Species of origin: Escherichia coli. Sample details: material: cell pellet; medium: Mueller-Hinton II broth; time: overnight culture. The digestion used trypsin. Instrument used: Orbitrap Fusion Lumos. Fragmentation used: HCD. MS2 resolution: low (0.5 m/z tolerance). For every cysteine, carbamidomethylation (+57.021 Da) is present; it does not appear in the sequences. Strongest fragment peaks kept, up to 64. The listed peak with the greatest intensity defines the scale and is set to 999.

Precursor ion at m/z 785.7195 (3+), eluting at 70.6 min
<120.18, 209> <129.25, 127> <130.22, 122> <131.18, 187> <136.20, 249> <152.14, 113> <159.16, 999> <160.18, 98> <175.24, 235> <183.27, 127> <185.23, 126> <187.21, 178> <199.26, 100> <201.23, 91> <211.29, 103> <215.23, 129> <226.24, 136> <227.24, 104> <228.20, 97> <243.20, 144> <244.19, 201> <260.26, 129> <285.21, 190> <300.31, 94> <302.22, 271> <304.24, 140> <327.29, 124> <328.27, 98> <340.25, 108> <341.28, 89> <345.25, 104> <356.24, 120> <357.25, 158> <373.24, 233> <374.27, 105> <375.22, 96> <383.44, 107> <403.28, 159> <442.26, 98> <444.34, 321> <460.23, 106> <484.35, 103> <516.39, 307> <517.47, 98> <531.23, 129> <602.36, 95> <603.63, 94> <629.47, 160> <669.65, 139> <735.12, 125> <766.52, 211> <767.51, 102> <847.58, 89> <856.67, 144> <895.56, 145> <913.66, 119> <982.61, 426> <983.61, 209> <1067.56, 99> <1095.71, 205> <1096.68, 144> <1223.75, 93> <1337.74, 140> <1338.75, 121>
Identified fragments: y1 +R 175.24; y2 +E 304.24; y3 +V 403.28; y4 +L 516.39; y5 +I 629.47; y6 +H 766.52; y7 +E 895.56; y8 +S 982.61; y9 +L 1095.71; y10 +Q 1223.75; y11 +N 1337.74; y11++ 669.65; y12++ +M 735.12; y14++ +NE 856.67; b3 +SAW 345.25; b4 +D 460.23; b5 +A 531.23; b8++ +INE 444.34; b3-H2O 327.29; b4-H2O 442.26; a2 131.18; y4 isotope 517.47; y6 isotope 767.51; y8 isotope 983.61; y9 isotope 1096.68; y11 isotope 1338.75
Best match: SAWDAINEMNQLSEHILVER (confidence 0.99)
Chemical formula: C101H159N29O34S
Calculated monoisotopic mass: 2354.1325 Da
Precursor error: +1.8 ppm
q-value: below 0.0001
From protein: Transcriptional regulator ModE (modE, P0A9G9)
Residues: 47-66
Organism: Escherichia coli
Precursor neutral mass: 2354.137 Da